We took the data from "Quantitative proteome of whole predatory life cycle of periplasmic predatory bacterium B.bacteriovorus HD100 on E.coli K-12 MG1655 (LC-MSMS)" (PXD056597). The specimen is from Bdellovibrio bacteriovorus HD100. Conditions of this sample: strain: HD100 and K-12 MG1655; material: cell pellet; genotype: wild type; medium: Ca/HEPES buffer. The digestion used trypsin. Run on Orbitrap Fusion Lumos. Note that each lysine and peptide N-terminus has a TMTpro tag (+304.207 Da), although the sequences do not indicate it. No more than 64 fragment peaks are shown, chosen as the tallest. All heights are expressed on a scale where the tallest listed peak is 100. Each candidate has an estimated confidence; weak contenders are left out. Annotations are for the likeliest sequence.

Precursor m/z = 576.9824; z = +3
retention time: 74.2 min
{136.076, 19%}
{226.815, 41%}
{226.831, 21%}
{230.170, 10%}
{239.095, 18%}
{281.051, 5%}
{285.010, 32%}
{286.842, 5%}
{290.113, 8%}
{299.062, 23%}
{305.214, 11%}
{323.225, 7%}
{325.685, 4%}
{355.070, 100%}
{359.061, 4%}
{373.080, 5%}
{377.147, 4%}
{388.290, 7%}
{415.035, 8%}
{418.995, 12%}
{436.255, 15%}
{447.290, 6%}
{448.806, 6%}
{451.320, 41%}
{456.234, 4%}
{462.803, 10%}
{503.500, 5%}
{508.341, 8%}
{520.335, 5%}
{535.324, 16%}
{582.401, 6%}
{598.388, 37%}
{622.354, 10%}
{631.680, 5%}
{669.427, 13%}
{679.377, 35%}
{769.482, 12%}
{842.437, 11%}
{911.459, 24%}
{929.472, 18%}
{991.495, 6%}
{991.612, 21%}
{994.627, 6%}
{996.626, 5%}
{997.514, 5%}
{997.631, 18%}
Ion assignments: [(451.32, "y(1)"), (598.39, "y(2)"), (669.43, "y(3)"), (436.26, "b(1)"), (535.32, "b(2)"), (622.35, "b(3)"), (679.38, "b(4)"), (842.44, "b(5)"), (929.47, "b(6)"), (911.46, "b(6)-H2O"), (136.08, "imm Y"), (305.21, "intact tag")]
Proposed peptides: {"MVSGYSMAFK": "near certain"}
Theoretical neutral mass: 1727.9236 Da; Backbone bonds with an ion: 9 of 9; Precursor neutral mass: 1727.925 Da; Order not fixed by the main ion series: none